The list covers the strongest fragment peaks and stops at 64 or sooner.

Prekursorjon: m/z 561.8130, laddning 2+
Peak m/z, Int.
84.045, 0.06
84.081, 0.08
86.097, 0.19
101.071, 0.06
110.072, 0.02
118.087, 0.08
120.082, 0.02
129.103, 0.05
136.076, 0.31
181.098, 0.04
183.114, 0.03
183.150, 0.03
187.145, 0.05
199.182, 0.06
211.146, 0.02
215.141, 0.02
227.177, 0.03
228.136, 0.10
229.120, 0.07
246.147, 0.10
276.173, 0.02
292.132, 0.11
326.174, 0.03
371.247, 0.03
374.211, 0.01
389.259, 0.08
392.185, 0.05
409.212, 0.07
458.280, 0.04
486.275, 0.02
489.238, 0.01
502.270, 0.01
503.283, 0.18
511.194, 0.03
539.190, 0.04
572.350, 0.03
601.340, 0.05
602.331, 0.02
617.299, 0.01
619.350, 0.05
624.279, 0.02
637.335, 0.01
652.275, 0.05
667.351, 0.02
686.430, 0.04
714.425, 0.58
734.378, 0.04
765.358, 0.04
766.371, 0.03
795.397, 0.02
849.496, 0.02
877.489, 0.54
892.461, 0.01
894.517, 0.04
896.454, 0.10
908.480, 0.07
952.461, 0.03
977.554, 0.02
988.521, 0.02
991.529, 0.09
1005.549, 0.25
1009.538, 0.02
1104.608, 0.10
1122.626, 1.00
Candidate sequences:
1. KFIDPIYQV | 99%
Error: -0.6 ppm | Intensity explained: 80% | Bond coverage: 7 of 8 | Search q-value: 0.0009 | Organism: Homo sapiens | Residues whose order the peaks leave open: K1-F2
Explained peaks:
84.045  Q-NH3 immonium
84.081  K-NH3 immonium
86.097  L/I immonium
101.071  Q immonium
118.087  y(1)
120.082  F immonium
136.076  Y immonium
183.150  PI-CO internal
211.146  PI internal
228.136  y(2)-H2O
229.120  y(2)-NH3
246.147  y(2)
276.173  b(2)
292.132  YQ internal
326.174  IDP internal
371.247  b(3)-H2O
374.211  PIY internal
389.259  b(3)
392.185  y(3)-NH3
409.212  y(3)
486.275  b(4)-H2O
489.238  DPIY internal
502.270  PIYQ internal
503.283  b(8) 2+
601.340  b(5)
619.350  y(5)
686.430  a(6)
714.425  b(6)
734.378  y(6)
849.496  a(7)
877.489  b(7)
977.554  a(8)
988.521  b(8)-NH3
1005.549  b(8)
1122.626  precursor

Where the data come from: This sample is of Homo sapiens origin. Recorded for this sample: run type: fraction series; strain: SK-N-MC expressing HLA-A*02:01; material: cells; health: Ewing sarcoma; treatment: untreated; extract: HLA class I peptides (bb7.2 immunoprecipitation); fraction: 5. The analysis was done without digesting the sample with a protease. Instrument used: Orbitrap Fusion.